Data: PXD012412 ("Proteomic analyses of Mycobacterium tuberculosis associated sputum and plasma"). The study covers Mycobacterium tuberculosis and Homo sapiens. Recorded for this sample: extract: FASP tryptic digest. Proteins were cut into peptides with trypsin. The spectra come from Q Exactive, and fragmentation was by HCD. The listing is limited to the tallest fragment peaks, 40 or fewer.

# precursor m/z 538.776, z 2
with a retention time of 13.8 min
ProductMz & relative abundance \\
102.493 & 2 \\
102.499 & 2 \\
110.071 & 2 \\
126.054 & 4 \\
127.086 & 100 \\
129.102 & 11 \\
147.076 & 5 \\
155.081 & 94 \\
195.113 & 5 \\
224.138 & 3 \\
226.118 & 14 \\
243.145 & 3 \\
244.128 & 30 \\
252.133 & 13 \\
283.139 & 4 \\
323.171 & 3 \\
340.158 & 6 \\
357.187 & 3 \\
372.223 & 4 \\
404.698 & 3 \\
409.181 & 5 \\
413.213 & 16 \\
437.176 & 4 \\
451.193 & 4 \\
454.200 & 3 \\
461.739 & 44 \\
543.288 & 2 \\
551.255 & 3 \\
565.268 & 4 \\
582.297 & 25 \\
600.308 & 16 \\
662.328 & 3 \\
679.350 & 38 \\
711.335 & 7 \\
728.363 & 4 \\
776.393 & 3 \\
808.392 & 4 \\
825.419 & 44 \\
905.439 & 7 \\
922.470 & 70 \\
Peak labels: 825.419 [y8], 582.297 [y6-H2O], 600.308 [y6], 413.213 [y8^2], 252.133 [b3], 711.335 [y7-NH3], 340.158 [int. GPQG], 195.113 [b2], 283.139 [int. GPQ], 808.392 [y8-NH3], 728.363 [y7], 224.138 [a3], 404.698 [y8-NH3^2], 543.288 [y5]
Candidate: PPGPQGDPGVR
ID confidence: high
Calculated monoisotopic mass: 1075.5411 Da; Intensity explained: 24%; Bond coverage: 5 of 10; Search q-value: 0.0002; Taxon: Homo sapiens; Termini: one end was not made by the enzyme; Stretches of unproven order: D7-R11